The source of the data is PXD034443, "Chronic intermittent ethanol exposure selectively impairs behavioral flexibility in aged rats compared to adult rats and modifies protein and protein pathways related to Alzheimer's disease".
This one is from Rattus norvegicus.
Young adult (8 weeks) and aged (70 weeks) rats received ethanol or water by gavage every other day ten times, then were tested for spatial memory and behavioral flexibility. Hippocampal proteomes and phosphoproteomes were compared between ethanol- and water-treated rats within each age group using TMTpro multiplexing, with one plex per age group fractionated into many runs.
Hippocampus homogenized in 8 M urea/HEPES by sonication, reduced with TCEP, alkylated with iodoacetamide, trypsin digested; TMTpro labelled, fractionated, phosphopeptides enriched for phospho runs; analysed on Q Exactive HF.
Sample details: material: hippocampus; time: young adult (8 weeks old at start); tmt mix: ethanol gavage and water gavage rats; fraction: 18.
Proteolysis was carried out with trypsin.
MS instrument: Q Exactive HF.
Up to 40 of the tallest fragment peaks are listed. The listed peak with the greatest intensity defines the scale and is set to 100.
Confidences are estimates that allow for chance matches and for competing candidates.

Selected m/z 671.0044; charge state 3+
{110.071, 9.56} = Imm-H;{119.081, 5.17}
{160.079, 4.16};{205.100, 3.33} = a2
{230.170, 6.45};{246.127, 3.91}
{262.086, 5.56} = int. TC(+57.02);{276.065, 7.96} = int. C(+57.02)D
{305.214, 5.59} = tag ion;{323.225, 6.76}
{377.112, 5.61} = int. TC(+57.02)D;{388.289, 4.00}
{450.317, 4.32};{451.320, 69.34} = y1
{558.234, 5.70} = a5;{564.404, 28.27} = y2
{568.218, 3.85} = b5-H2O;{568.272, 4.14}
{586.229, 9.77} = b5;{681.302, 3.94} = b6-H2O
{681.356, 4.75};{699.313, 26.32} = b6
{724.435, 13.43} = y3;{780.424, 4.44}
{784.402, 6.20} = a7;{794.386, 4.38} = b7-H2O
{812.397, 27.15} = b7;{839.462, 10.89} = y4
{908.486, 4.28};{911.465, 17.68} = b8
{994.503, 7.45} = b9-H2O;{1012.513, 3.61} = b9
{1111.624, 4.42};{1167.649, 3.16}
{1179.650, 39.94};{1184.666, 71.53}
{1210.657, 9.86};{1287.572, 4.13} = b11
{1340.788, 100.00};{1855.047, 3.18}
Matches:
1) MTESHLLVTC(+57.02)DC(+57.02)LK(+304.21)	99%
Modifications: carbamidomethylation on C10, carbamidomethylation on C12 and a TMTpro tag on K14
Error: +0.2 ppm
Intensity explained: 50%
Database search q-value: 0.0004
From protein: Adaptor protein, phosphotyrosine interacting with PH domain and leucine zipper 1 (Appl1, A0ABK0M7T7)
Protein positions: 552-565